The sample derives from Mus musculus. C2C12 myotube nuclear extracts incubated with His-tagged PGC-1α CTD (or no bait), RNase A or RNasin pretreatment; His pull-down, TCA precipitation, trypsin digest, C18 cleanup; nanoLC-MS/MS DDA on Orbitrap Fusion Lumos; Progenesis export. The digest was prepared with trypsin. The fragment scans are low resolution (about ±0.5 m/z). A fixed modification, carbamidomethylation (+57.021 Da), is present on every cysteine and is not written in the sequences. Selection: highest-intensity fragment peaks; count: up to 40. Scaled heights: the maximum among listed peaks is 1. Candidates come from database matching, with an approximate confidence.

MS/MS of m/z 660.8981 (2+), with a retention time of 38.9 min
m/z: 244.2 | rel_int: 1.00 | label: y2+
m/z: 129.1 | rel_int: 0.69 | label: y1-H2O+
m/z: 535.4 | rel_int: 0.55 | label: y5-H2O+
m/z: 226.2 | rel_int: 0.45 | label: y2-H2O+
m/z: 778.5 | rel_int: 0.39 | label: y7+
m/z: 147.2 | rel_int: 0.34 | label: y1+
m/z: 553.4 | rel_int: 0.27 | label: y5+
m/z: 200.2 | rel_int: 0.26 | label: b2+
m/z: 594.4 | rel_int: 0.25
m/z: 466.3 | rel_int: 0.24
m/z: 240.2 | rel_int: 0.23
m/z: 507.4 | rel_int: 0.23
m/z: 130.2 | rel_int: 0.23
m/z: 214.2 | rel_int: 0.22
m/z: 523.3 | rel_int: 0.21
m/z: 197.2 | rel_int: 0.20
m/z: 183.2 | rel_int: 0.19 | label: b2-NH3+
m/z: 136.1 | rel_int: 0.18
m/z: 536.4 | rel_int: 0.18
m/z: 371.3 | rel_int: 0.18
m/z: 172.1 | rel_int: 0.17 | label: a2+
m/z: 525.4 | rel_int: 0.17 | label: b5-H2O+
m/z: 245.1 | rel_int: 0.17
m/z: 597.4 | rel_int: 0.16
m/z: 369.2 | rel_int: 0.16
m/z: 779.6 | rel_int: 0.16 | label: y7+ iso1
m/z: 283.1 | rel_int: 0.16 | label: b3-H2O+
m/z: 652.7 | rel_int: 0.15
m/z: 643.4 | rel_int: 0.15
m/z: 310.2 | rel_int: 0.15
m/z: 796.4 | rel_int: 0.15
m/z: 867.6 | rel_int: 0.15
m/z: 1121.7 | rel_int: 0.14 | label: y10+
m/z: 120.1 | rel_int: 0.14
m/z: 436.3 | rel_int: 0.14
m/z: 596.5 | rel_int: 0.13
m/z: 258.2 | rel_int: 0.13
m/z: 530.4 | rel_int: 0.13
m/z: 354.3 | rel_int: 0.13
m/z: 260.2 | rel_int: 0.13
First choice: QATLEPKPIVPK [0.99]
Modifications: none
Elemental formula: C61H105N15O17
Monoisotopic mass: 1319.7813 Da
Mass error: +0.3 ppm
Intensity explained: 52%
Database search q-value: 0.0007
Species: Mus musculus